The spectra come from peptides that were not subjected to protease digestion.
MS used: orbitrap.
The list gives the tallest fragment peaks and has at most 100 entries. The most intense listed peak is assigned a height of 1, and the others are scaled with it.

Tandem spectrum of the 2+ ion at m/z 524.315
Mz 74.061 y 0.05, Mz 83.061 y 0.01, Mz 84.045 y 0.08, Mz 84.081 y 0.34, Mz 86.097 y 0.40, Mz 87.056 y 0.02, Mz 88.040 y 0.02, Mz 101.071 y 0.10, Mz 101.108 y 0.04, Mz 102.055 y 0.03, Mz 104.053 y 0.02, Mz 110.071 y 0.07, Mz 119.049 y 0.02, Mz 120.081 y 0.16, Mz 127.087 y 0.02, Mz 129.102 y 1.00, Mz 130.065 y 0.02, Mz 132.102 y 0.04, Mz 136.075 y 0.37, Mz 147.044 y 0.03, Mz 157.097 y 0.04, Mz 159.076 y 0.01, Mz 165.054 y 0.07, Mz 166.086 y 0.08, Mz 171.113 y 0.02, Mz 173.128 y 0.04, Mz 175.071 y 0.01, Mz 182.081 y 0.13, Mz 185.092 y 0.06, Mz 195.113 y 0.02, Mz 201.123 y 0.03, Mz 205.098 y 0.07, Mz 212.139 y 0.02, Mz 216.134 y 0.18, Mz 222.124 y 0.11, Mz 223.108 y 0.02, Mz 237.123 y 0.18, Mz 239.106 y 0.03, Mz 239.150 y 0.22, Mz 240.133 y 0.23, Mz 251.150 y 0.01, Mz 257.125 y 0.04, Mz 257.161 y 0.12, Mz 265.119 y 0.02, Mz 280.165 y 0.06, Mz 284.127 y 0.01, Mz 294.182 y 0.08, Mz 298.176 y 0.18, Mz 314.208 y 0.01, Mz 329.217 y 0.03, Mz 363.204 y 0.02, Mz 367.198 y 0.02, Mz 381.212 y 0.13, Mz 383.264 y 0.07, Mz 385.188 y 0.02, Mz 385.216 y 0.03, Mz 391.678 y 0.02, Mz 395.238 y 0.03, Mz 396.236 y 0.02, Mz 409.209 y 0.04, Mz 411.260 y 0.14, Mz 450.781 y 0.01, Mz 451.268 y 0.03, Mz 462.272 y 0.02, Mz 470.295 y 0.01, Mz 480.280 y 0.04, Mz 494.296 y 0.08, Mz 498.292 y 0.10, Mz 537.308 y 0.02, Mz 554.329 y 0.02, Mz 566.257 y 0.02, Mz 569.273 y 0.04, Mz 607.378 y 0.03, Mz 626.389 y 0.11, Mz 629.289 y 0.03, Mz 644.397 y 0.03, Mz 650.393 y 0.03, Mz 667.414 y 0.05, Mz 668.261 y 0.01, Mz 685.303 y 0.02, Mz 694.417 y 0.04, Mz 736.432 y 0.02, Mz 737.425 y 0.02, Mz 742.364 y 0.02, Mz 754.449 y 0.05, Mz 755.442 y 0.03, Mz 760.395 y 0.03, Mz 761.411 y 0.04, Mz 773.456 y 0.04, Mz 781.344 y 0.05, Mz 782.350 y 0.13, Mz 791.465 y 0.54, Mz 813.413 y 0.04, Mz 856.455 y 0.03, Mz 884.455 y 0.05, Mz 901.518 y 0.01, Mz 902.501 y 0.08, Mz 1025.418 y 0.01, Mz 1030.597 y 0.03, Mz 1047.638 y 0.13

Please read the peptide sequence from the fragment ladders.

The neutral mass of the precursor (m/z 524.315, 2+) is 1046.615 Da.

Take water plus a proton (19.018) as the start and read the y series from the C-terminus:
y1 166.086: +147.068 = F
y2 294.182: +128.096 = K
y3 381.212: +87.030 = S
y4 494.296: +113.084 = L/I
y5 607.378: +113.082 = L/I
y6 694.417: +87.039 = S
y7 791.465: +97.048 = P
From the last y ion up to MH+: 256.16 = a gap that could be K + Q

We read the b series from the N-terminus, starting from a proton (1.007):
b2 257.161: +256.154 = a gap that could be K + Q
b ion 554.329: +297.168 = a gap that this step does not resolve
b ion 667.414: +113.085 = L/I
b ion 754.449: +87.035 = S
What is left from the last b ion to MH+ less water: 275.16 = a gap that could be F + K

Putting the steps together: {256.154}PSLLSKF. This is not a full sequence. Read L as L or I.

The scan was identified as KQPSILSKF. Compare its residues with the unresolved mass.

The gap of 256.154 is KQ, calculated 256.154.
Whole peptide: calculated 1046.612 Da, measured 1046.615.

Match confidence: very strong
Labelled peaks: imm(Q-NH3) at 84.045; imm(K-NH3) at 84.081; imm(L/I) at 86.097; imm(Q) at 101.071; a1+ at 101.108; imm(F) at 120.081; y1+ at 166.086; b2-H2O+ at 239.150; b2-NH3+ at 240.133; b2+ at 257.161; int PSI-H2O at 280.165; y2+ at 294.182; int PSI at 298.176; int SIL at 314.208; int LSK at 329.217; y3-H2O+ at 363.204; y3+ at 381.212; y7++ at 396.236; int PSIL at 411.260; y4+ at 494.296; int PSILS at 498.292; b5-NH3+ at 537.308; b5+ at 554.329; y5+ at 607.378; int PSILSK at 626.389; b6-NH3+ at 650.393; b6+ at 667.414; y6+ at 694.417; b7-H2O+ at 736.432; b7-NH3+ at 737.425; b7+ at 754.449; y7-H2O+ at 773.456; y7+ at 791.465; y8-H2O+ at 901.518; y8-NH3+ at 902.501